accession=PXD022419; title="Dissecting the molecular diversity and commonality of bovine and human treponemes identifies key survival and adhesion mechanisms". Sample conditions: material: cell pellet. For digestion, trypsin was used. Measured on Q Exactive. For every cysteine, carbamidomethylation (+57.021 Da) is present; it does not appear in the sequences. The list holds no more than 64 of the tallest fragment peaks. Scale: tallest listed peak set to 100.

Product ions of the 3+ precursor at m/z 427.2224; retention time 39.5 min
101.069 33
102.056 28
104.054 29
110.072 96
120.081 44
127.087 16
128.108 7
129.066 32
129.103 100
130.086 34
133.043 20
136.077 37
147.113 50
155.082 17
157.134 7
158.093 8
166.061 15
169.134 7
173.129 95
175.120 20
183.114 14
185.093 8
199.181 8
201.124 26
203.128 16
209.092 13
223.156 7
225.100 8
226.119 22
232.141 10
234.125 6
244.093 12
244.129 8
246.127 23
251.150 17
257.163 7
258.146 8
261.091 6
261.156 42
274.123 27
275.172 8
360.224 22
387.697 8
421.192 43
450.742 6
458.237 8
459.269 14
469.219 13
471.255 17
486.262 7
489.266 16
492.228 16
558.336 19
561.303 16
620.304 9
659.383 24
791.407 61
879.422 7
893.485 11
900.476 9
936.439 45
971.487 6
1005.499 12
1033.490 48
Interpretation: CLFAVQGSAAQK - 0.99
Molecular formula: C55H90N16O17S
Calculated mass: 1278.6391 Da
Precursor mass error: +4.9 ppm
Explained intensity: 28%
Bonds covered: 6 of 11
Protein match: Isoleucine--tRNA ligase (ileS, A0A0B7GSV4)
Position in protein: 213-224
Precursor neutral mass: 1278.645 Da
Residues the ladder does not order: C1-L2, V5-Q6, G7-A10
Peaks accounted for: 129.103 -> y1-H2O | 147.113 -> y1 | 120.081 -> F immonium | 421.192 -> b3 | 130.086 -> y1-NH3 | 274.123 -> b2 | 246.127 -> a2 | 133.043 -> a1 | 492.228 -> b4 | 561.303 -> y6 | 258.146 -> y2-NH3 | 275.172 -> y2 | 244.129 -> y5-NH3²⁺ | 257.163 -> y2-H2O